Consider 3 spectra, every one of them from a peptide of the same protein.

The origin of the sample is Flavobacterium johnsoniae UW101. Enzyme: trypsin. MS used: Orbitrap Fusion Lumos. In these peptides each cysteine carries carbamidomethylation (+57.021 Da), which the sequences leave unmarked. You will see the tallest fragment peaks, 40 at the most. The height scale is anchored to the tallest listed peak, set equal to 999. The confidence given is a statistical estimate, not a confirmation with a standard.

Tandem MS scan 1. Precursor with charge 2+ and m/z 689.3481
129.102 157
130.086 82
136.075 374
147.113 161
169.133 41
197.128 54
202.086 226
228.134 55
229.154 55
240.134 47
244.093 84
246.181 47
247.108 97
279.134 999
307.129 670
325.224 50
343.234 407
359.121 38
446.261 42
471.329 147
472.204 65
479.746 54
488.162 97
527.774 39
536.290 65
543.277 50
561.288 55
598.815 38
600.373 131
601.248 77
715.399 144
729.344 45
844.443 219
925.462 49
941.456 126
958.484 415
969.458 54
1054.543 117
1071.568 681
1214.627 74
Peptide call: YE(+14.02)LNEDEKPVK
Match confidence: 90%
What each peak is:
y1	147.113
y2	246.181
y3	343.234
y4	471.329
y5	600.373
y6	715.399
y7	844.443
y8	958.484
y8 2+	479.746
y9	1071.568
y9 2+	536.290
y10	1214.627
b2	307.129
y1-H2O	129.102
y1-NH3	130.086
y2-NH3	229.154
y3-H2O	325.224
y8-NH3	941.456
y9-NH3	1054.543
y9-NH3 2+	527.774
y10-H2O 2+	598.815
a2	279.134
internal PV-CO	169.133
internal PV	197.128
internal LN	228.134
internal NE	244.093
internal NED	359.121
internal LNED	472.204
internal NEDE	488.162
Y immonium	136.075

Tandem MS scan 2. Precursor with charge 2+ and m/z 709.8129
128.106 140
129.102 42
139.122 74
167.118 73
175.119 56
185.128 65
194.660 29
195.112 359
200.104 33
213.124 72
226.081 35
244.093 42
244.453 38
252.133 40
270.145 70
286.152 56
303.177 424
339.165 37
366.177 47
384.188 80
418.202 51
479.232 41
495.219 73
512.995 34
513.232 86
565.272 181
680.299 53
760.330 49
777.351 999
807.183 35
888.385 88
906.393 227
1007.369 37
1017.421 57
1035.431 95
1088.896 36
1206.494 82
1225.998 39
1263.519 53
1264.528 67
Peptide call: (+42.01)-LGGNEEPDFDQR
Match confidence: 85%
What each peak is:
y1	175.119
y2	303.177
y3	418.202
y4	565.272
y5	680.299
y6	777.351
y7	906.393
y8	1035.431
y10	1206.494
y11	1263.519
b2	213.124
b3	270.145
b4	384.188
b5	513.232
y2-NH3	286.152
y6-NH3	760.330
y7-H2O	888.385
y8-H2O	1017.421
b2-H2O	195.112
b3-H2O	252.133
b4-H2O	366.177
b5-H2O	495.219
a1	128.106
a2	185.128
internal NE-H2O	226.081
internal NE	244.093
y11 isotope	1264.528

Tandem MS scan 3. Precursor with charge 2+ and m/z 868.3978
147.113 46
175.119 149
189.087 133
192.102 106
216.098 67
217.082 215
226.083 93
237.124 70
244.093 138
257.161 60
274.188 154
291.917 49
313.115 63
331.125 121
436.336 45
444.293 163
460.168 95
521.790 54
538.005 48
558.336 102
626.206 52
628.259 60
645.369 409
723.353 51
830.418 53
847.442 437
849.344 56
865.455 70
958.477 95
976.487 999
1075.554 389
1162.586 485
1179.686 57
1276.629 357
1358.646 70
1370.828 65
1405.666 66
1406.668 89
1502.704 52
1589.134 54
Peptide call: SENENSVEW(+15.99)SNGIVR
Match confidence: 90%
What each peak is:
y1	175.119
y2	274.188
y4	444.293
y5	558.336
y6	645.369
y7	847.442
y8	976.487
y9	1075.554
y10	1162.586
y11	1276.629
y12	1405.666
b2	217.082
b3	331.125
b4	460.168
y2-NH3	257.161
y7-NH3	830.418
y8-H2O	958.477
b3-H2O	313.115
a2	189.087
internal EN-CO	216.098
internal EN-H2O	226.083
internal EN	244.093
y12 isotope	1406.668

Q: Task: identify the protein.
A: VWFA domain-containing protein (Fjoh_2058, A5FI82).